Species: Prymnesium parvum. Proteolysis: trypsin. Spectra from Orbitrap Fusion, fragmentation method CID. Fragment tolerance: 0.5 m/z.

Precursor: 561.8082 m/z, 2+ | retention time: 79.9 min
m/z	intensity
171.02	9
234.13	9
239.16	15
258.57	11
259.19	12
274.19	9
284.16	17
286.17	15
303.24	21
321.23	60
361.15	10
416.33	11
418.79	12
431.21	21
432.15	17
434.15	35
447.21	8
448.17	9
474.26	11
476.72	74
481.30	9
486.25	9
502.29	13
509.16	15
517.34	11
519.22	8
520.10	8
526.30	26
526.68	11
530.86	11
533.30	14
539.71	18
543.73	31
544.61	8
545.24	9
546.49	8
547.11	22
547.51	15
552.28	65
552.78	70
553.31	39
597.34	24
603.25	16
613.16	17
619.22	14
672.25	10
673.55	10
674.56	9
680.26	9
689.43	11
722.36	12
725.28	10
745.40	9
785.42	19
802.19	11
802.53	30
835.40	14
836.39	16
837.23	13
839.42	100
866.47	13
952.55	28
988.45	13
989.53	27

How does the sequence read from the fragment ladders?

Precursor m/z 561.8082 at 2+ works out to 1121.602 Da neutral mass.

From a start of water plus a proton (19.018), the y ions read from the C-terminal end:
y2 234.13: +215.11 = a gap that may be K/Q + S, or N + T (this step gives no order)
y3 321.23: +87.10 = S
y4 434.15: +112.92 = L/I
y5 597.34: +163.19 = Y
y6 725.28: +127.94 = K/Q
y7 839.42: +114.14 = N
y8 952.55: +113.13 = L/I
From the end of the y ladder to the whole peptide (MH+): 170.06 = a gap that may be A + V, or G + L/I (this step gives no order)

b ladder as read from the N-terminus, with a proton (1.007) as the base:
b2 171.02: +170.01 = a gap that may be A + V, or G + L/I (this step gives no order)
b3 284.16: +113.14 = L/I
b5 526.30: +242.14 = a gap that may be E + L/I, or K/Q + N (this step gives no order)
b6 689.43: +163.13 = Y
b7 802.53: +113.10 = L/I
Step from the last b ion to MH+ less water: 302.07 = residues not identified by this step

Sequence with mass gaps: (170.01 Da)LN(K/Q)YLS(215.11 Da). L = Leu or Ile.

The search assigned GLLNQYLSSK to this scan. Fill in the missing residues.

- GL: calculated 170.106, observed 170.01
- SK: calculated 215.127, observed 215.11
The peptide's calculated mass is 1121.608 Da.

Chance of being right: 0.99
Annotation: y2 at 234.13, y3 at 321.23, y4 at 434.15, y5 at 597.34, y6 at 725.28, y7 at 839.42, y8 at 952.55, y8²⁺ at 476.72, y9²⁺ at 533.30, b2 at 171.02, b3 at 284.16, b5 at 526.30, b6 at 689.43, b7 at 802.53, b7-NH3 at 785.42, precursor-H2O²⁺ at 552.78